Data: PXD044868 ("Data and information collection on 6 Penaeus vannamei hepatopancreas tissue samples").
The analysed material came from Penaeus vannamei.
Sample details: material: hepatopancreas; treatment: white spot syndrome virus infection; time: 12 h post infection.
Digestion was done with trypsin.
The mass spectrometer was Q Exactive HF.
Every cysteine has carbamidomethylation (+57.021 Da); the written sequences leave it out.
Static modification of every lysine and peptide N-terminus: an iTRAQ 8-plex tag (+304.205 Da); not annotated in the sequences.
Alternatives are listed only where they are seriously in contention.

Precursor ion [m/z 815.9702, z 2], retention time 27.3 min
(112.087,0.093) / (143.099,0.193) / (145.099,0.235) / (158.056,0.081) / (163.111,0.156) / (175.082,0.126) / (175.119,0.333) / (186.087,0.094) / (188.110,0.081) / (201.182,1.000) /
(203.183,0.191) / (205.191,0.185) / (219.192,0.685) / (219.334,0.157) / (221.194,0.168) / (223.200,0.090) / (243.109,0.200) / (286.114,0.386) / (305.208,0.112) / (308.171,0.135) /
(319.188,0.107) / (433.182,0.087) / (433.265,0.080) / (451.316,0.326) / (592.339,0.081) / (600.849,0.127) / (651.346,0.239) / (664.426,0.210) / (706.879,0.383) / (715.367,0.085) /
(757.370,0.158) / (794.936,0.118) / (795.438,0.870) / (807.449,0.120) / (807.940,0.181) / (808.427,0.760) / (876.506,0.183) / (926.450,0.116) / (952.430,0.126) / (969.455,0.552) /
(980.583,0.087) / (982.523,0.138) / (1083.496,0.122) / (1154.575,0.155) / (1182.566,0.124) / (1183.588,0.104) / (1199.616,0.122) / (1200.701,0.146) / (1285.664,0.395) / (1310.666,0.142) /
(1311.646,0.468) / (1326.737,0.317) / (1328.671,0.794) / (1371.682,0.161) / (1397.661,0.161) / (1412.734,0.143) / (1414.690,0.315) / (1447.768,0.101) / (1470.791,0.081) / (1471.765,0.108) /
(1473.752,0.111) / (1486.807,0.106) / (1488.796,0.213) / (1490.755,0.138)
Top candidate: QKDIFSER (prob. 85%)
PTMs: only the fixed ones | Elemental formula: C58[13C]14H119N19[15N]2O21 | Backbone bonds with an ion: 3 of 7 | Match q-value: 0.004 | Residues the ladder does not order: K2-D3, I4-E7
Identified fragments: imm R-NH3 at 112.09; y(1) at 175.12; b(1) at 433.27; y(5) at 651.35; precursor-NH3^2 at 807.45; b(3) at 980.58